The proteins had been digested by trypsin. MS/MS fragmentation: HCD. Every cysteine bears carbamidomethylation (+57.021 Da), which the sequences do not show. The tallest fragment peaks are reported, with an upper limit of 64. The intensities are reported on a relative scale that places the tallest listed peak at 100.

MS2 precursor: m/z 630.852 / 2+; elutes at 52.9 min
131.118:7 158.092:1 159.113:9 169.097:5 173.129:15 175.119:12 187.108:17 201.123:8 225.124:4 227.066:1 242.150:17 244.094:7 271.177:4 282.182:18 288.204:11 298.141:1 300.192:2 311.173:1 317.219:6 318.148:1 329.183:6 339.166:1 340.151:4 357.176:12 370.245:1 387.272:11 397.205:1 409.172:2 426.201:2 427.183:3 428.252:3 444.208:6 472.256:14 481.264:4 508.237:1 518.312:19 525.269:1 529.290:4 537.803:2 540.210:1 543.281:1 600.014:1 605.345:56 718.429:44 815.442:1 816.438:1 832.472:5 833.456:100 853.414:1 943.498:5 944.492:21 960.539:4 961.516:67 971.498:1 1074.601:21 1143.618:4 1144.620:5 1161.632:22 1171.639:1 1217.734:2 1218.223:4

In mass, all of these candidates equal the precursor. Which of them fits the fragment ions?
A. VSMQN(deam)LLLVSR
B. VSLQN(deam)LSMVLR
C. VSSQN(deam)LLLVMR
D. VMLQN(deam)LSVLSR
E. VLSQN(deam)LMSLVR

B - VSLQN(deam)LSMVLR.

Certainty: high, 99%
Explained peaks:
175.119: y1
288.204: y2
387.272: y3
518.312: y4
605.345: y5
718.429: y6
833.456: y7
961.516: y8
481.264: y8++
1074.601: y9
537.803: y9++
1161.632: y10
187.108: b2
300.192: b3
428.252: b4
543.281: b5
158.092: y1-NH3
271.177: y2-NH3
370.245: y3-NH3
815.442: y7-H2O
816.438: y7-NH3
943.498: y8-H2O
944.492: y8-NH3
472.256: y8-H2O++
529.290: y9-NH3++
1143.618: y10-H2O
169.097: b2-H2O
282.182: b3-H2O
525.269: b5-H2O
159.113: a2
173.129: int. SL-CO
201.123: int. SL
242.150: int. LQ
244.094: int. QN(deam)
311.173: int. SLQ-H2O
318.148: int. SMV
329.183: int. SLQ
357.176: int. LQN(deam)
444.208: int. SLQN(deam)
1144.620: y10-H2O isotope